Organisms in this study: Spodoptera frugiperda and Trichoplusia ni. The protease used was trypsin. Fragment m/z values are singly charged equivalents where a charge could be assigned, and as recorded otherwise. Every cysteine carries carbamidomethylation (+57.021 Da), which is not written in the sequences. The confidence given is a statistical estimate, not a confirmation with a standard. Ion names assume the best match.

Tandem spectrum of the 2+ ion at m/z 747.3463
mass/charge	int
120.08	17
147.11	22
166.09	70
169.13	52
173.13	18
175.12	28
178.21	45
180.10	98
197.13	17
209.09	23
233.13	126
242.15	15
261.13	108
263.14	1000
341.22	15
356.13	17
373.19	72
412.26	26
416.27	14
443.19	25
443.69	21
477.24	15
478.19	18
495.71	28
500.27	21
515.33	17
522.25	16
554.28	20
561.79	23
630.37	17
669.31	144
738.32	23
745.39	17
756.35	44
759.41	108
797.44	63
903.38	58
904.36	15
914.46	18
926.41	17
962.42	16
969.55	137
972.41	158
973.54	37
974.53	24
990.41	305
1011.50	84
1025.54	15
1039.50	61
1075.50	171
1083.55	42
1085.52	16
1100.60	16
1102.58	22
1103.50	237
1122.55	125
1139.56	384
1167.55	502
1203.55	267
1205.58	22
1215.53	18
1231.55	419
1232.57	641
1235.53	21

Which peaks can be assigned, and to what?
166.09	y1
263.14	y2
554.28	b4
669.31	b5
756.35	b6
903.38	b7
990.41	b8
495.71	b8++
1103.50	b9
1231.55	b10
373.19	y3-H2O
738.32	b6-H2O
443.19	b7-H2O++
443.69	b7-NH3++
926.41	b8-CH4SO
972.41	b8-H2O
1039.50	b9-CH4SO
1167.55	b10-CH4SO
962.42	a8
1075.50	a9
1203.55	a10
242.15	int. LQ
120.08	immonium F

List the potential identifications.
RPNWDSM(ox)SLQPF (confidence 99%)

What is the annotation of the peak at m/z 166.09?
Ion y1 is the peak at m/z 166.09: the last residue (F), charge 1+.